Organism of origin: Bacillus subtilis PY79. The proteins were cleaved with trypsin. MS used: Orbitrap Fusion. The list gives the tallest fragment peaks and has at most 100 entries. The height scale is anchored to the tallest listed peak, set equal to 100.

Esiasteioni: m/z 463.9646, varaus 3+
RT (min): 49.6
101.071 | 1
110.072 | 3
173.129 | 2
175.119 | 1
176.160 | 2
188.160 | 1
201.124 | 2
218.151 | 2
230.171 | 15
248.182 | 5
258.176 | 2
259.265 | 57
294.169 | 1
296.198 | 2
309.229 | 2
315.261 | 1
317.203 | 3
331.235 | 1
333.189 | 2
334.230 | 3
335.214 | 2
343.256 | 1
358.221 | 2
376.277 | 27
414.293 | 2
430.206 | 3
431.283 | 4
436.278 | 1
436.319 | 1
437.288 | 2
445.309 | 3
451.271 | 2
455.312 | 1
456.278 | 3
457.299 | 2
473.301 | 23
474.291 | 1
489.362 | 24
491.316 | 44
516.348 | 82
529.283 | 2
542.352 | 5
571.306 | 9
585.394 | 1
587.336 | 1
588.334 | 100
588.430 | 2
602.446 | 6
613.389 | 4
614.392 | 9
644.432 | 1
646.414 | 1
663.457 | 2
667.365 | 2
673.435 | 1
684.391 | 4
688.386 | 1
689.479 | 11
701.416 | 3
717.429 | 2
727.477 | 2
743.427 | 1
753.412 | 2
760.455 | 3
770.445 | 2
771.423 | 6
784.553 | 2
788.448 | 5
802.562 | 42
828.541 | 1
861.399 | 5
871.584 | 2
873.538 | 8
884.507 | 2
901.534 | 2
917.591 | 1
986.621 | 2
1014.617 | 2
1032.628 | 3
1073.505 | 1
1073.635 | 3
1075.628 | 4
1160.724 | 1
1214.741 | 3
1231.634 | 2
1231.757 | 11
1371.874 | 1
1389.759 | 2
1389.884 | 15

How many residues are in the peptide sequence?
Residue count: 8.

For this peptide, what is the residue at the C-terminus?
K = lysine.

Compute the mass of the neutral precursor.
It comes to 1388.872 Da, via (m/z − 1.00728) × 3.

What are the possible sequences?
[+229.1629]-SRN[+0.9840]LSIIK[+229.1629] [very high]

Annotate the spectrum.
173.129  int. LS-28
201.124  int. LS
230.171  intact tag
317.203  b1
376.277  y1
445.309  a2
451.271  b6^2+
456.278  b2-17
473.301  b2
489.362  y2
571.306  b3-17
588.334  b3
602.446  y3
684.391  b4-17
689.479  y4
701.416  b4
760.455  a5
770.445  b5-18
771.423  b5-17
784.553  y5-18
788.448  b5
802.562  y5
873.538  a6
884.507  b6-17
901.534  b6
917.591  y6
986.621  a7
1014.617  b7
1389.884  precursor

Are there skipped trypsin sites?
Missed cleavages: 1; C-terminal to R2.

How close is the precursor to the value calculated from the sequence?
The error is -2.7 ppm, given a calculated m/z of 463.9658.

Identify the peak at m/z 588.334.
At m/z 588.334: b3, corresponding to the first 3 residues (SRN), charge 1+.

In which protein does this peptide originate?
Small ribosomal subunit protein uS4 (rpsD, P21466), residues 145 to 152.